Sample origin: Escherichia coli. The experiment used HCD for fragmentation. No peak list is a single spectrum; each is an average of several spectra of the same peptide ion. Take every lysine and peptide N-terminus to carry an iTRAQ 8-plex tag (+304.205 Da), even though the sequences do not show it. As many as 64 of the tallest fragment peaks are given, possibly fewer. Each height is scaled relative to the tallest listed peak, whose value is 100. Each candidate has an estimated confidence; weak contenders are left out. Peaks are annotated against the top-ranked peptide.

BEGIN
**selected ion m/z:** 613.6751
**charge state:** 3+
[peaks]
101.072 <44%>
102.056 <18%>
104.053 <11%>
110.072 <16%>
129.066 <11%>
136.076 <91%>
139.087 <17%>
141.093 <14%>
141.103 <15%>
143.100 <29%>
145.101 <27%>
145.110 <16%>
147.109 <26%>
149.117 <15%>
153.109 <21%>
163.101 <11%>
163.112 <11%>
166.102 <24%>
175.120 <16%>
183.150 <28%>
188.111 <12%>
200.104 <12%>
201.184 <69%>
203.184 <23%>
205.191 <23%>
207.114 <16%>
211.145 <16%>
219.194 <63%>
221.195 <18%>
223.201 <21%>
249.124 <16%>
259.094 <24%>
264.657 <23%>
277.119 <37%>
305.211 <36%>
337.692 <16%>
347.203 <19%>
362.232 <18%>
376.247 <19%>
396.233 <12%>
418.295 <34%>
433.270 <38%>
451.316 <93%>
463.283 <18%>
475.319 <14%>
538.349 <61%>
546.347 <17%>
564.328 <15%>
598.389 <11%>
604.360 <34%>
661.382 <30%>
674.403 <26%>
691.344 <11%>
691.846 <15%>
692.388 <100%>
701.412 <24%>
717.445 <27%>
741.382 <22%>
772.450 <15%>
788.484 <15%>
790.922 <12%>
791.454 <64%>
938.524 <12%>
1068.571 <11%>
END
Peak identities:
m/z 451.316: y(1)
m/z 538.349: y(2)
m/z 701.412: y(3)
m/z 772.450: y(4)
m/z 362.232: b(1)
m/z 463.283: b(2)
m/z 564.328: b(3)
m/z 692.388: b(4)
m/z 791.454: b(5)
m/z 938.524: b(6)
m/z 101.072: Imm-Q
m/z 102.056: Imm-E
m/z 136.076: Imm-Y
m/z 305.211: tag ion
ID: GTTQVFEAYSK
Confidence in the match: high, 99%
Formula: C69[13C]14H131N19[15N]2O25 | Matched intensity: 36% | Organism: Escherichia coli